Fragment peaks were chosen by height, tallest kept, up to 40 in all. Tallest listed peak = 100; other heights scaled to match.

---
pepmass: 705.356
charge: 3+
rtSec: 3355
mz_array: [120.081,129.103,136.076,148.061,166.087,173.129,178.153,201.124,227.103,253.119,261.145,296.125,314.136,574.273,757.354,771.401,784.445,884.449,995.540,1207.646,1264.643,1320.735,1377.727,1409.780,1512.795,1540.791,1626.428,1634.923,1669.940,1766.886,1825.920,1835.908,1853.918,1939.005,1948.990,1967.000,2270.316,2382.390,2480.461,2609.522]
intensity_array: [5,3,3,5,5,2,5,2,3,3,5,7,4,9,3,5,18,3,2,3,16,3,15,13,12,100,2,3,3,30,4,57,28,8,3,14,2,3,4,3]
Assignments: 136.076 immonium Y | 148.061 y1 | 173.129 internal SL-CO | 201.124 internal SL | 227.103 internal PE | 261.145 y2 | 296.125 internal PES-H2O | 314.136 internal PES | 574.273 y5 | 784.445 b6 | 995.540 b8 | 1264.643 b11 | 1377.727 b12 | 1512.795 a13 | 1540.791 b13 | 1766.886 b15 | 1825.920 a16 | 1835.908 b16-H2O | 1853.918 b16 | 1939.005 a17 | 1948.990 b17-H2O | 1967.000 b17
Interpretation: KRRDLDPNPGDLYPESLE (strong)
Monoisotopic mass: 2113.0440 Da
Backbone bonds with an ion: 8 of 17
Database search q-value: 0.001
Species: Homo sapiens
Stretches of unproven order: K1-D6, P7-N8, P9-D11, P14-E15

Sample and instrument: In terms of species, the sample is from Homo sapiens. HLA-I immunoprecipitation with W6/32 antibody, peptides eluted in 10% acetic acid, fractionated by RP-HPLC (odd/even pools), analysed on Ultimate 3000 RSLCnano with Fusion Lumos, C18 column, DDA, label-free. No protease was used to prepare these peptides.